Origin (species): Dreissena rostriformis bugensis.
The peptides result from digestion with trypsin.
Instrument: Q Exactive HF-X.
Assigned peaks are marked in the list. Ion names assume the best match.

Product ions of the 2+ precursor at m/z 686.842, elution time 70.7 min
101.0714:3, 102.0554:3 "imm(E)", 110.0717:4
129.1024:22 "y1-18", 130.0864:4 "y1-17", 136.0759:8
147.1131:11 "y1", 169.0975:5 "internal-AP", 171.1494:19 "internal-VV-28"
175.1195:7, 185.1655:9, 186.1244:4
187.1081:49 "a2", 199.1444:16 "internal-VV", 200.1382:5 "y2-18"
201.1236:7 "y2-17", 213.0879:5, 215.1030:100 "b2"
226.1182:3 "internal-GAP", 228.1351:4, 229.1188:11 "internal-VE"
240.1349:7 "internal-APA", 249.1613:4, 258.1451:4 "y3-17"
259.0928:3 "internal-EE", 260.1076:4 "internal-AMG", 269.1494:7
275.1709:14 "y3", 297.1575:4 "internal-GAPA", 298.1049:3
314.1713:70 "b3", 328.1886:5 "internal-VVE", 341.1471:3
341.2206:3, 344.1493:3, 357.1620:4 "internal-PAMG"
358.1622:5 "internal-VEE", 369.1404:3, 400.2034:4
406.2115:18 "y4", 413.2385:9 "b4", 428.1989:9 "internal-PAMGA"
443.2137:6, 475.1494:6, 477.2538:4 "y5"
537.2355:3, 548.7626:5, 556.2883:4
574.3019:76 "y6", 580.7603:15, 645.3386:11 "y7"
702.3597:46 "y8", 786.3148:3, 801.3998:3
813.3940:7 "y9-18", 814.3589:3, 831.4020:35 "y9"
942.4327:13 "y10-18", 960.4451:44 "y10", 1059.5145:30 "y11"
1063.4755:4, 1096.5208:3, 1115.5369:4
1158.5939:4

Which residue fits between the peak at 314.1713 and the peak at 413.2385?
Gap 99.0672: valine (V), residue mass 99.0684.

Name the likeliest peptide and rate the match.
DVVVEEGAPAMGAK, 0.99

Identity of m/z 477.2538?
m/z 477.2538 is y5: the last 5 residues (AMGAK), charge 1+.

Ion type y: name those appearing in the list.
y1, y3, y4, y5, y6, y7, y8, y9, y10 and y11.

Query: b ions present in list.
b2, b3 and b4.